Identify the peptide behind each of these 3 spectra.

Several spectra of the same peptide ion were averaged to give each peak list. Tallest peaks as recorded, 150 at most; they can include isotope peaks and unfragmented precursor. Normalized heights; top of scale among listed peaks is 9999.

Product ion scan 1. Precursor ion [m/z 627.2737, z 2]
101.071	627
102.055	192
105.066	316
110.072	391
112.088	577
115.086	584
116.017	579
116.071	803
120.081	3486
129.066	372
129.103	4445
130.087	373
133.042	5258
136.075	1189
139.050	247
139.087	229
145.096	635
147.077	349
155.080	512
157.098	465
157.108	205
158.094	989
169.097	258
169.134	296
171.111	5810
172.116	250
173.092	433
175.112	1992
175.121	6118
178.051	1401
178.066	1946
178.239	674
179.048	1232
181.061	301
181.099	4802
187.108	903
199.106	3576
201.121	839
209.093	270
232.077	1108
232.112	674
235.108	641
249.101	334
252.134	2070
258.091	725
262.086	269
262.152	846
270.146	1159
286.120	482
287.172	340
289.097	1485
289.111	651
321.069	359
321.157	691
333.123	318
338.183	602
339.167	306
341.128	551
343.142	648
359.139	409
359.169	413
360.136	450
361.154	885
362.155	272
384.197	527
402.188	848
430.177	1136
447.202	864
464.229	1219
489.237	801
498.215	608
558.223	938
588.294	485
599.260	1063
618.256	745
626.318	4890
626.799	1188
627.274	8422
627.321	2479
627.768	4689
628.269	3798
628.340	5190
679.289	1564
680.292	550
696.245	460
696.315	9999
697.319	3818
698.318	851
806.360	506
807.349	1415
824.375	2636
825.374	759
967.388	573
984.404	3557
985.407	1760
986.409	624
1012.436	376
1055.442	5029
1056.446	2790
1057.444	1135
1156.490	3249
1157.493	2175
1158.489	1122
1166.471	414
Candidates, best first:
1. PTAC(+57.02)QPTC(+57.02)YR (99%)
Modifications: carbamidomethylation on C4 and carbamidomethylation on C8; From protein: Keratin-associated protein 11-1 (KRTAP11-1, Q8IUC1); Position in protein: 63-72
Peak annotations:
696.32	y5
627.27	precursor^2
175.12	y1
171.11	a2
133.04	C(cam) immonium
1055.44	y8
181.10	b2-H2O
627.77	precursor^2 iso1
697.32	y5 iso1
628.27	precursor^2 iso2
199.11	b2
984.40	y7
1156.49	y9
1056.45	y8 iso1
824.38	y6
1157.49	y9 iso1
252.13	b3-H2O
985.41	y7 iso1
679.29	y5-NH3
289.10	int. C(+57.02)Q
807.35	y6-NH3
136.08	Y immonium
270.15	b3
430.18	b4
1057.44	y8 iso2
1158.49	y9 iso2
232.08	int. AC(+57.02)
599.26	y4
158.09	y1-NH3
698.32	y5 iso2
402.19	a4
825.37	y6 iso1
321.16	y2-NH3
145.10	int. TA-CO
101.07	Q immonium
986.41	y7 iso2
498.22	y3
338.18	y2
112.09	R-NH3 immonium
967.39	y7-NH3
341.13	int. PTC(+57.02)-H2O
680.29	y5-NH3 iso1
155.08	int. TA-H2O
806.36	y6-H2O
360.14	int. AC(+57.02)Q
173.09	int. TA
359.14	int. PTC(+57.02)
333.12	int. TAC(+57.02)
262.09	int. TC(+57.02)
172.12	a2 iso1
157.11	y1-H2O

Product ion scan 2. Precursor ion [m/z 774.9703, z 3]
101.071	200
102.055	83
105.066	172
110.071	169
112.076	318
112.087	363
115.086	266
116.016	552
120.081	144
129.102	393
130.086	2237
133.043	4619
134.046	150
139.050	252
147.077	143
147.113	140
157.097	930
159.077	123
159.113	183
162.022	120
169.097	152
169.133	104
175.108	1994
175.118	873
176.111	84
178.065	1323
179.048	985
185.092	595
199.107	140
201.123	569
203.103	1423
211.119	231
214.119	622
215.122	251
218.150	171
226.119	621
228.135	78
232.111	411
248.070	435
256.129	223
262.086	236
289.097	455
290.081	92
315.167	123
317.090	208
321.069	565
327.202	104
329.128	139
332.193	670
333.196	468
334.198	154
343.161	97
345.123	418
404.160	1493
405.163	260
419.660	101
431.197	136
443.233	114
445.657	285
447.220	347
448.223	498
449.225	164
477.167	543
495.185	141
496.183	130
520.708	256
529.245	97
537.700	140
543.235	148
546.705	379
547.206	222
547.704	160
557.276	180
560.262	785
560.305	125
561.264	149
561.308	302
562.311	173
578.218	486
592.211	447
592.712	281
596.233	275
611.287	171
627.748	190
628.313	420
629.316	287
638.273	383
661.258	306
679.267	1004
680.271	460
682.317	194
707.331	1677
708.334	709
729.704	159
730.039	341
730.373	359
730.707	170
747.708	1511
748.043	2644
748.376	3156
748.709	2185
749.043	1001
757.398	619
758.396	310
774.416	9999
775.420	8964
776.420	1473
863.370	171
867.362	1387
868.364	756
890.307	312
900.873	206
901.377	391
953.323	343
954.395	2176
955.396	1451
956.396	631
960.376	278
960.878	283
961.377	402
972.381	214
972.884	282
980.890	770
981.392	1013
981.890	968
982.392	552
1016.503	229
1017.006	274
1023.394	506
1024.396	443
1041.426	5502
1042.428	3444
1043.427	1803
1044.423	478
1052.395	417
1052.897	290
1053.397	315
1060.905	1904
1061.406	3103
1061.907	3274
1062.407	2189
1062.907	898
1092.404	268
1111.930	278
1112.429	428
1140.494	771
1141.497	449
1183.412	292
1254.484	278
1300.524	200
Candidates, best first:
1. TTC(+57.02)C(+57.02)RPSC(+57.02)C(+57.02)VSSC(+57.02)FRPQC(+57.02) (99%)
Modifications: carbamidomethylation on C3, carbamidomethylation on C4, carbamidomethylation on C8, carbamidomethylation on C9, carbamidomethylation on C13 and carbamidomethylation on C18; From protein: Keratin-associated protein 4-2 (KRTAP4-2, Q9BYR5); Position in protein: 73-90
Peak annotations:
1041.43	y8
133.04	C(cam) immonium
1042.43	y8 iso1
1061.91	y16^2 iso2
1061.41	y16^2 iso1
1062.41	y16^2 iso3
954.40	y7
175.11	a2
1060.91	y16^2
1043.43	y8 iso2
707.33	y5
404.16	y3
955.40	y7 iso1
203.10	b2
867.36	y6
981.39	y15^2 iso1
679.27	b5
179.05	y1
981.89	y15^2 iso2
560.26	y4
1140.49	y9
980.89	y15^2
868.36	y6 iso1
708.33	y5 iso1
956.40	y7 iso2
226.12	int. PQ
185.09	b2-H2O
321.07	int. C(+57.02)C(+57.02)
982.39	y15^2 iso3
477.17	int. C(+57.02)C(+57.02)R
578.22	int. TC(+57.02)C(+57.02)R
1044.42	y8 iso3
680.27	b5 iso1
289.10	y2-H2O
1141.50	y9 iso1
592.21	b9^2
248.07	int. SC(+57.02)
345.12	b3-H2O
1052.40	y16-NH3^2
961.38	b15^2 iso2
901.38	y14^2 iso1
112.09	R-NH3 immonium
1053.40	y16-NH3^2 iso2
661.26	b5-H2O
1183.41	b9
1052.90	y16-NH3^2 iso1
960.88	b15^2 iso1
972.88	y15-NH3^2 iso1
592.71	b9^2 iso1
960.38	b15^2
405.16	y3 iso1
262.09	int. TC(+57.02)
972.38	y15-NH3^2
900.87	y14^2
101.07	Q immonium
1300.52	y10
134.05	C(cam) immonium iso1
561.26	int. C(+57.02)FRP
543.24	y4-NH3
120.08	F immonium
290.08	y2-NH3
176.11	a2 iso1

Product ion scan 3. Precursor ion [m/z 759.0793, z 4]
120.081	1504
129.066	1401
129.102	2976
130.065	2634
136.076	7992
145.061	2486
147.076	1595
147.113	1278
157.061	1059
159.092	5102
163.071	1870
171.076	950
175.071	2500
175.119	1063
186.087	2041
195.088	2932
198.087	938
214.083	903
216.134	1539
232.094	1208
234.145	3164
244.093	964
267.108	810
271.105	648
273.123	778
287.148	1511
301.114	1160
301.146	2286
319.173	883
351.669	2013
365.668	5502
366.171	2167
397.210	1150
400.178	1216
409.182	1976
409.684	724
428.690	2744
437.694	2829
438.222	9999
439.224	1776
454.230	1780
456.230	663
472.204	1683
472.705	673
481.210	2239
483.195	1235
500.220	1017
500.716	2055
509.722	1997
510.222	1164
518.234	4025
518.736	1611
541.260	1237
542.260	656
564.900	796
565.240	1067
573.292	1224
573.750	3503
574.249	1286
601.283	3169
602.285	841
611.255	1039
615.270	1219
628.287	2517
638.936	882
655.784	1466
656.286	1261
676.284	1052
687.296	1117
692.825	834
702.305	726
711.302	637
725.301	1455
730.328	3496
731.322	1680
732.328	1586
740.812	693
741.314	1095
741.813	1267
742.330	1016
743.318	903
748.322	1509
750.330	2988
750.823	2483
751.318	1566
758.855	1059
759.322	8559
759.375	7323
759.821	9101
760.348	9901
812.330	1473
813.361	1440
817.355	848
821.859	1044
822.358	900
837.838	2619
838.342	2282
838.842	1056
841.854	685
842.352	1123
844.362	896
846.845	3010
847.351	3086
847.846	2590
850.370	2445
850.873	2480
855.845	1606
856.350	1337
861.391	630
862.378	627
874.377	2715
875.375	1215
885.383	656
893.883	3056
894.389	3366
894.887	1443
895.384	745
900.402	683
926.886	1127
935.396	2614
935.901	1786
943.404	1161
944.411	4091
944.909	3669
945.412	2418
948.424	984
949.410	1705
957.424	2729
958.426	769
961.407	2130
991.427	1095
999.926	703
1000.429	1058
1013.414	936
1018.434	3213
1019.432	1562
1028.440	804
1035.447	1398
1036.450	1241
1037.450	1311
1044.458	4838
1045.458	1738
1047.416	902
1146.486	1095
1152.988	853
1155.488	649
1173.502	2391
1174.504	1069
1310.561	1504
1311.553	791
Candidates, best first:
1. SRGHYESGSGQTSGFGQHESGSGQSSGYSK (99%)
Modifications: none; From protein: Hornerin (HRNR, Q86YZ3); Position in protein: 334-363
Peak annotations:
438.22	b4
136.08	Y immonium
365.67	b6^2
1044.46	y11
944.41	y19^2
944.91	y19^2 iso1
573.75	b11^2
730.33	b6
894.39	y18^2 iso1
1018.43	b10
601.28	b5
234.15	y2
893.88	y18^2
129.10	y1-H2O
195.09	int. GH
437.69	b8^2
428.69	b8-H2O^2
957.42	y10
874.38	b8
935.40	y19-H2O^2
628.29	y6
175.07	int. SS
145.06	int. SG
850.87	y17^2 iso1
850.37	y17^2
945.41	y19^2 iso2
1173.50	y12
301.15	b5^2
481.21	b9^2
366.17	b6^2 iso1
961.41	b9
500.72	b10-H2O^2
186.09	int. GQ
509.72	b10^2
409.18	b7^2
935.90	y19-H2O^2 iso1
454.23	y4
439.22	b4 iso1
1045.46	y11 iso1
472.20	b9-H2O^2
731.32	b6 iso1
147.08	int. SS-CO
732.33	b6 iso2
1019.43	b10 iso1
216.13	y2-H2O
748.32	y15^2
120.08	F immonium
1310.56	y13
655.78	y13^2
894.89	y18^2 iso2
574.25	b11^2 iso1
147.11	y1
656.29	y13^2 iso1
541.26	y5
573.29	a5
615.27	b12-H2O^2
400.18	b7-H2O^2
875.38	b8 iso1
232.09	int. SGS
510.22	b10^2 iso1
943.40	b9-H2O
397.21	y3
842.35	y17-NH3^2 iso1
687.30	b14-H2O^2
1146.49	b11
1174.50	y12 iso1
565.24	b11-NH3^2
157.06	int. SS-H2O
1000.43	b10-H2O
821.86	y16^2
214.08	int. SGS-H2O
822.36	y16^2 iso1
817.36	b7
602.29	b5 iso1
267.11	int. HE
1028.44	y21-NH3^2
1311.55	y13 iso1
273.12	b7^3
958.43	y10 iso1
895.38	y18^2 iso3
409.68	b7^2 iso1
999.93	y20-NH3^2
841.85	y17-NH3^2
900.40	y9
472.71	b9-H2O^2 iso1
542.26	y5 iso1
885.38	y18-NH3^2
1155.49	y12-H2O
711.30	y14-NH3^2
862.38	b17^2

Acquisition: Sample: Homo sapiens. The spectra were recorded with HCD fragmentation.